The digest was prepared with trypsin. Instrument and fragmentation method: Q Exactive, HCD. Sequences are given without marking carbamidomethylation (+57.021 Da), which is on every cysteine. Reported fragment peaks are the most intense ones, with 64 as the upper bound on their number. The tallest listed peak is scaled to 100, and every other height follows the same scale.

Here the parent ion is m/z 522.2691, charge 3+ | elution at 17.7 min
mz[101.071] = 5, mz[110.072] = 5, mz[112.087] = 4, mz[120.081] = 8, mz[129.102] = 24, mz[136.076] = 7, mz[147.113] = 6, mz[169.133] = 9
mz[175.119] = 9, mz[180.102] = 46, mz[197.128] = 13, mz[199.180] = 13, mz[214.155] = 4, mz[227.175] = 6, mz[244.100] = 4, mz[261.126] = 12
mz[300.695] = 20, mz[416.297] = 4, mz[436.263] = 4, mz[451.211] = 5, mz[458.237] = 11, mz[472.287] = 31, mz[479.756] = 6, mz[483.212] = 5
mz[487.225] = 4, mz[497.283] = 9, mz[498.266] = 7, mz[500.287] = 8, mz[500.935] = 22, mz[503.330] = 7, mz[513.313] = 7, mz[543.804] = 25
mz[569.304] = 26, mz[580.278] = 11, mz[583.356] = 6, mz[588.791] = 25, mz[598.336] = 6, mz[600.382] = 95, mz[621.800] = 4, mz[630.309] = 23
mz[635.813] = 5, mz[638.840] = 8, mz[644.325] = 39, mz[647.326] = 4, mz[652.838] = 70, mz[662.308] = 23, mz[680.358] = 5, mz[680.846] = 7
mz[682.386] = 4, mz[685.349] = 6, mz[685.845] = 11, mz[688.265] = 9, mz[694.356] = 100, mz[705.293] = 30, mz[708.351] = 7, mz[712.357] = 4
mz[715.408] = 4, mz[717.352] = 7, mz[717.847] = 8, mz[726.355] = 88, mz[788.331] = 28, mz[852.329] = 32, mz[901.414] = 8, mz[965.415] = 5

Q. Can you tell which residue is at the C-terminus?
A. It is lysine (K).

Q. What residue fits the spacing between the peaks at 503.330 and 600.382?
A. With a residue mass of 97.053, proline (P) matches the gap of 97.052.

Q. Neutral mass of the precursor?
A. (m/z − 1.00728) × 3 = 1563.785 Da.

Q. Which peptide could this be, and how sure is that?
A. IM(ox)W(diox)SQRDPSLRK [0.90]

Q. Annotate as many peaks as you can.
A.
694.356	y11-CH4SO++
600.382	y5
726.355	y11++
652.838	y10++
644.325	y10-NH3++
543.804	y9++
129.102	y1-H2O
500.935	precursor-CH4SO+++
300.695	y5++
197.128	b2-CH4SO
261.126	b2
717.847	y11-NH3++
901.414	b7-CH4SO
500.287	y8++
503.330	y4
717.352	y11-H2O++
147.113	y1
583.356	y5-NH3
965.415	b7
101.071	immonium Q
483.212	b7++
436.263	y7++
112.087	immonium R-NH3
487.225	int(SQRD)
416.297	y3
715.408	y6

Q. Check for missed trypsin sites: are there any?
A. 2; cleavage was missed after R6 and R11.